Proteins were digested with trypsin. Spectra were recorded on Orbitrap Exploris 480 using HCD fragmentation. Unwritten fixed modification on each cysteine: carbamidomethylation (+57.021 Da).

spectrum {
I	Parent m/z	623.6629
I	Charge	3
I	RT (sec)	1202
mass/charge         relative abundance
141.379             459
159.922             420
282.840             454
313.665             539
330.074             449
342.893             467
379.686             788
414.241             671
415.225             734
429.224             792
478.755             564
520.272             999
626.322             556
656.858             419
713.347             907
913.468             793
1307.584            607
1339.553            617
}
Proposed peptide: AQHGAHVGVVTVSPDAPAR
Certainty: 90%
Monoisotopic mass: 1867.9653 Da | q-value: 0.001 | Order not shown by the fragments: A1-G8, T11-V12, P14-D15, A16-R19
Annotated peaks:
| m/z | ion |
|---|---|
| 414.241 | y4 |
| 626.322 | y6 |
| 313.665 | y6++ |
| 713.347 | y7 |
| 913.468 | y9 |
| 379.686 | b8++ |
| 429.224 | b9++ |
| 478.755 | b10++ |
| 520.272 | b11-H2O++ |